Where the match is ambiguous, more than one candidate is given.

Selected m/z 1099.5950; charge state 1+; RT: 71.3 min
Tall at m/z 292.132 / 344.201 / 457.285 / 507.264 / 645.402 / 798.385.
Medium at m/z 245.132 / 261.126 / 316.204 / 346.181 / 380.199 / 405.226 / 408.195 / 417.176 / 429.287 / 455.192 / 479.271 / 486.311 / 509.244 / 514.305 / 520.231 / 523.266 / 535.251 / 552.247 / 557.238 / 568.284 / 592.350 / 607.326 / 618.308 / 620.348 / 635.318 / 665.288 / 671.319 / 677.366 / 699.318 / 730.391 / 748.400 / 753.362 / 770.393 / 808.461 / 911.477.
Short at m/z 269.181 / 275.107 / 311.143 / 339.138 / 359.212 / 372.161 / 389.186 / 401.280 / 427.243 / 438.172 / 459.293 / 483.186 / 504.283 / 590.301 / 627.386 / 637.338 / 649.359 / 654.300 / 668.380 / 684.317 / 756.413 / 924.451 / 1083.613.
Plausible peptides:
* YQYPFVLGL: near certain
Modified residues: none | Formula: C56H78N10O13 | Calculated monoisotopic mass: 1098.5750 Da | Error: +11.6 ppm | Matched intensity: 51% | Backbone bonds with an ion: 6 of 8 | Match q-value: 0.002 | Taxon: Homo sapiens | Precursor neutral mass: 1098.588 Da
Matched peaks: 292.132 b2; 344.201 internal PFV; 389.186 internal QYP; 401.280 y4; 408.195 internal YPF; 455.192 b3; 457.285 internal PFVL; 507.264 internal YPFV; 514.305 internal PFVLG; 552.247 b4; 645.402 y6; 671.319 a5; 699.318 b5; 770.393 a6; 798.385 b6; 808.461 y7; 911.477 b7

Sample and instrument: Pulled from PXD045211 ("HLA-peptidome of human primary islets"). Sample from Homo sapiens. The sample: material: pancreatic islets; clinical group: non-diabetic donor; treatment: none (untreated); extract: HLA class I-bound peptides (W6/32 immunoprecipitation). The peptides were not produced by a protease digestion step. Run on timsTOF SCP.